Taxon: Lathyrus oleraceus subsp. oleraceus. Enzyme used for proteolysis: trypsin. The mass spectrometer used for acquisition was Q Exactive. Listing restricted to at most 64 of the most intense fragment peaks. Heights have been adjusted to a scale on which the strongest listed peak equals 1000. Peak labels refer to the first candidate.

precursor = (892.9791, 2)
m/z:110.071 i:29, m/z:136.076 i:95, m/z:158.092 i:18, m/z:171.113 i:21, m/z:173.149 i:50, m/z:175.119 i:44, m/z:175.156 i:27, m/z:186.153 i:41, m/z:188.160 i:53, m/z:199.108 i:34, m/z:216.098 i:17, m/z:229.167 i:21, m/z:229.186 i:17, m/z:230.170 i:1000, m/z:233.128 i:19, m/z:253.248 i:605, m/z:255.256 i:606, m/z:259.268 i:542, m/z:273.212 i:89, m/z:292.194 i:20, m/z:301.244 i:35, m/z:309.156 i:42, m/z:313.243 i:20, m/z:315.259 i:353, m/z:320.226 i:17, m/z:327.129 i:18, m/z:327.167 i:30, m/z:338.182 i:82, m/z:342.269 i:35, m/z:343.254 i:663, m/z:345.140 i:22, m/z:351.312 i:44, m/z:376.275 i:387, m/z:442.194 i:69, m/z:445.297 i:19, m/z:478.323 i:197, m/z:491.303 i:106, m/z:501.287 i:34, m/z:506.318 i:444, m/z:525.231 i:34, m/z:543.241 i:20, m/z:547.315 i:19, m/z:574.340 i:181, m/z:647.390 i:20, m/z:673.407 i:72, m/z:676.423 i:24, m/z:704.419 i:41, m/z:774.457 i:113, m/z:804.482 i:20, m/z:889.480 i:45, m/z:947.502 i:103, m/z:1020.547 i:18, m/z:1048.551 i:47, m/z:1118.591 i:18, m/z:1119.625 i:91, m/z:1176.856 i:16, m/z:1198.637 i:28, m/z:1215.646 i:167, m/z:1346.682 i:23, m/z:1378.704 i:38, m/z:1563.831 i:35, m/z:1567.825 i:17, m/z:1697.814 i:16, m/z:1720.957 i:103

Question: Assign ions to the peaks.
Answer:
- y1, 376.275
- y2, 491.303
- b1, 343.254
- b2, 506.318
- b4, 704.419
- b6, 947.502
- b7, 1048.551
- y3-CH4SO, 574.340
- y4-CH4SO, 673.407
- y5-CH4SO, 774.457
- y6-CH4SO, 889.480
- y8-CH4SO, 1118.591
- y9-CH4SO, 1215.646
- y10-CH4SO, 1378.704
- a1, 315.259
- a2, 478.323
- a4, 676.423
- int(PTQ-H2O), 309.156
- int(TQD-H2O), 327.129
- int(PTQ), 327.167
- int(TQD), 345.140
- int(PTQD), 442.194
- int(PTQDT), 543.241
- imm Y, 136.076
- whole tag, 230.170

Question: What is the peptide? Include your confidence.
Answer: (+229.16)-LYPTQDTVM(+15.99)DK(+229.16)
Confidence: near certain

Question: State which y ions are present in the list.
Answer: y1 and y2.